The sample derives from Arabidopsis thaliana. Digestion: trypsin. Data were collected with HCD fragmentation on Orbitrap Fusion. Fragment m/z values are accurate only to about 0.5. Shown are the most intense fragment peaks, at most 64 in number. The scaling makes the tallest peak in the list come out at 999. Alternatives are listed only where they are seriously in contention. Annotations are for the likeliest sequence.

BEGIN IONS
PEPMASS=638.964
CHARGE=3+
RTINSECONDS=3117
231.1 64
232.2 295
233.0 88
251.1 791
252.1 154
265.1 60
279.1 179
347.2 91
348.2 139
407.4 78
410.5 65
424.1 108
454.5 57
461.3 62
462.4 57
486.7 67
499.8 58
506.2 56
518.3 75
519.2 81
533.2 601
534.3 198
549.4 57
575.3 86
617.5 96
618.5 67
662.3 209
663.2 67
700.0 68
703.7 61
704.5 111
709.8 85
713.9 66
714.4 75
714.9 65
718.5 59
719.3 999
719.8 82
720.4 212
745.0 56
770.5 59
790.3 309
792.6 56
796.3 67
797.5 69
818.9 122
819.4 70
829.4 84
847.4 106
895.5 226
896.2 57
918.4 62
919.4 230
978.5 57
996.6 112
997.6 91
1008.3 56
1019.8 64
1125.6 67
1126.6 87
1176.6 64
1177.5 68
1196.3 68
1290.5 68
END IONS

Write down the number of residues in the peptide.
The peptide is 18 residues long.

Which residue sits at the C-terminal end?
Arginine (R)

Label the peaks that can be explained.
232.2: y2 +GR, 347.2: y3 +D, 533.2: y5 +GE, 662.3: y6 +E, 719.3: y7 +G, 790.3: y8 +A, 919.4: y9 +E, 1176.6: y12 +GVT, 713.9: y14 2+ +HL, 770.5: y15 2+ +L, 818.9: y16 2+ +P, 279.1: b2 +DY, 796.3: b7, 895.5: b8 +V, 996.6: b9 +T, 1125.6: b10 +E, 978.5: b9-H2O, 251.1: a2, 348.2: a3, 534.3: y5 M+1, 663.2: y6 M+1

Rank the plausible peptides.
DYPLHLGVTEAGEGEDGR
Probability: 99%

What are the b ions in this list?
b2, b7, b8, b9 and b10.

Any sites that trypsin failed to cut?
No, none.